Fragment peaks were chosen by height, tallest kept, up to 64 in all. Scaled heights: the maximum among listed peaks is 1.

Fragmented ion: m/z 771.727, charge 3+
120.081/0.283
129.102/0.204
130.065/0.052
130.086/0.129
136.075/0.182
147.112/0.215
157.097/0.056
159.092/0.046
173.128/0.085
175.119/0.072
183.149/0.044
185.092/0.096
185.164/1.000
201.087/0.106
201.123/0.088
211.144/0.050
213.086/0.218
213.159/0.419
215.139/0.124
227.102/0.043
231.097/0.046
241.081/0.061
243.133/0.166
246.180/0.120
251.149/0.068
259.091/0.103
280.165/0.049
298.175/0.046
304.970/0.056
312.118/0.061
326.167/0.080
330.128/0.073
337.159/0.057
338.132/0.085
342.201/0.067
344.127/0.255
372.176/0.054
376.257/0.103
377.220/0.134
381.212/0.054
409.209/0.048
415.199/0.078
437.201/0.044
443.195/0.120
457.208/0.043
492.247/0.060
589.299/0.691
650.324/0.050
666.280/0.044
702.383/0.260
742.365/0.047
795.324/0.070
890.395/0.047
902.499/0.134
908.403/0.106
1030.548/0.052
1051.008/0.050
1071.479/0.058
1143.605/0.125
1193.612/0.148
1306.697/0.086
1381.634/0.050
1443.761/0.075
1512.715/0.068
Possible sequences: {"VLEEAEAQHLYQSILPDMVK": 0.99}
Share of listed intensity explained: 78%; Protein: Poly(ADP-ribose) glycohydrolase (Parg, O88622); Protein positions: 573-592; Taxon: Mus musculus; Residues the ladder does not order: V1-L2, E4-A7, S13-I14
Matched peaks:
129.102 → y1-H2O
130.086 → y1-NH3
136.075 → immonium Y
147.112 → y1
173.128 → internal-SI-CO
183.149 → internal-LP-CO
185.092 → internal-PD-CO
185.164 → a2
201.087 → internal-EA
201.123 → internal-SI
211.144 → internal-LP
213.086 → internal-PD
213.159 → b2
215.139 → internal-LE-CO
231.097 → internal-EE-CO
241.081 → internal-EE-H2O
243.133 → internal-LE
246.180 → y2
251.149 → internal-HL
259.091 → internal-EE
312.118 → internal-EEA-H2O
326.167 → internal-LPD
330.128 → internal-EEA
337.159 → internal-AQH
342.201 → b3
344.127 → internal-PDM
372.176 → internal-LEE
377.220 → y3
443.195 → internal-PDMV
457.208 → internal-LPDM
492.247 → y4
589.299 → y5
702.383 → y6
742.365 → b7
902.499 → y8
1030.548 → y9
1051.008 → y18^2+
1193.612 → y10
1306.697 → y11
1443.761 → y12

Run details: Organism: Mus musculus. Conditions of this sample: material: male germ cells; fraction: fraction 3. Protease for the digest: trypsin. Which instrument and fragmentation? Q Exactive HF and HCD.